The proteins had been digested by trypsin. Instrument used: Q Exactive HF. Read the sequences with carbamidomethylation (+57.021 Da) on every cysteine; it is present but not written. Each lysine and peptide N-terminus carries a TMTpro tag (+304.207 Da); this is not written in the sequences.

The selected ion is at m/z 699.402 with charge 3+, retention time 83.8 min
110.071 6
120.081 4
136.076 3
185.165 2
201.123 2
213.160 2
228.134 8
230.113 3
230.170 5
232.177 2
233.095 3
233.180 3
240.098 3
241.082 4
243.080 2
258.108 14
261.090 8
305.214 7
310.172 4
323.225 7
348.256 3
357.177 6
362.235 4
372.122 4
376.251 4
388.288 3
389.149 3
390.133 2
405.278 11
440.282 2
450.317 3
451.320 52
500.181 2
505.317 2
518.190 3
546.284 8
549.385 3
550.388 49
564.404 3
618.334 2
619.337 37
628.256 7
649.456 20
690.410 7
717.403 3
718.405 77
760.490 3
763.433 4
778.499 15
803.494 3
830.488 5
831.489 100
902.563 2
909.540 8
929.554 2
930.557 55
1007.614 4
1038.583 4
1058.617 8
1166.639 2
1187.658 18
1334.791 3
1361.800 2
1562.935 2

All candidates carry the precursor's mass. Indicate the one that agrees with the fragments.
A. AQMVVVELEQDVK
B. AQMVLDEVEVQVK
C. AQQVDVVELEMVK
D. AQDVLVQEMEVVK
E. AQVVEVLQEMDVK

Result: D, AQDVLVQEMEVVK.

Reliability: confident, 99%
Fragment annotation: 185.17: VL-CO internal, 213.16: VL internal, 228.13: VQ internal, 230.11: QE-CO internal, 233.10: EM-CO internal, 240.10: QE-H2O internal, 243.08: EM-H2O internal, 258.11: QE internal, 261.09: EM internal, 305.21: cleaved tag, 348.26: a1, 357.18: VQE internal, 372.12: EME-H2O internal, 376.25: b1, 389.15: QEM internal, 390.13: EME internal, 451.32: y1, 518.19: QEME internal, 550.39: y2, 619.34: b3, 649.46: y3, 690.41: a4, 718.41: b4, 760.49: y4-H2O, 778.50: y4, 803.49: a5, 831.49: b5, 902.56: a6, 909.54: y5, 930.56: b6, 1038.58: y6, 1058.62: b7, 1166.64: y7, 1187.66: b8